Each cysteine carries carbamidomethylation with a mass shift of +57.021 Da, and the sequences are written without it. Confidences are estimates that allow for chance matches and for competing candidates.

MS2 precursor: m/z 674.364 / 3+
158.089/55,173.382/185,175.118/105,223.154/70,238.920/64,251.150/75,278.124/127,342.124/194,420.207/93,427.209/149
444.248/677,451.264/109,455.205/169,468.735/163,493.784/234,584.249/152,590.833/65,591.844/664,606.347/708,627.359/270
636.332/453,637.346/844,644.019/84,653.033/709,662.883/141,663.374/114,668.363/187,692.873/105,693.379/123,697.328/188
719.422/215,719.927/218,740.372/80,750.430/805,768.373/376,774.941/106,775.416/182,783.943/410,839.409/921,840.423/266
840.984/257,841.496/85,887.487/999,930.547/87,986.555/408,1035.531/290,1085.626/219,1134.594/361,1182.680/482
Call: M(ox)GHIELAAPVVHIWYLR 0.99
Modifications: oxidation on M1 | Backbone bonds with an ion: 14 of 16 | Protein: DNA-directed RNA polymerase subunit beta' (rpoC, A0A0D8FX28) | Protein positions: 92-108 | Organism: Ferrimicrobium acidiphilum | Neutral mass: 2020.070 Da | Residues the ladder does not order: M1-G2, Y15-L16
Fragment assignments: y6 = 887.487 | b8 = 839.409 | y4 = 637.346 | y5 = 750.430 | p-64(3+) = 653.033 | y15(3+) = 606.347 | y6(2+) = 444.248 | y9(2+) = 591.844 | y9 = 1182.680 | b12(2+) = 636.332 | y13(2+) = 783.943 | y7 = 986.555 | b7 = 768.373 | b11 = 1134.594 | b10 = 1035.531 | y10(2+) = 627.359 | y7(2+) = 493.784 | y8 = 1085.626 | y12(2+) iso1 = 719.927 | y12(2+) = 719.422 | b3 = 342.124 | b6 = 697.328 | p-18(3+) = 668.363 | b4 = 455.205 | b9(2+) = 468.735 | b5 = 584.249 | a4 = 427.209 | y11(2+) = 662.883 | b3-64 = 278.124 | b13(2+) iso1 = 693.379 | y3 = 451.264 | y13-18(2+) = 774.941 | y1 = 175.118 | b13(2+) = 692.873 | b8(2+) = 420.207 | a7 = 740.372 | internal HI = 251.150 | internal HI-28 = 223.154

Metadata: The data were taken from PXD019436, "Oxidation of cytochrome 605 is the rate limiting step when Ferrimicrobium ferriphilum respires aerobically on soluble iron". The sample comes from Ferrimicrobium acidiphilum DSM 19497. Experimental condition: strain: DSM 19497; material: cells. The proteins were cleaved with trypsin. Instrument used: Orbitrap Fusion. Fragmentation used: HCD.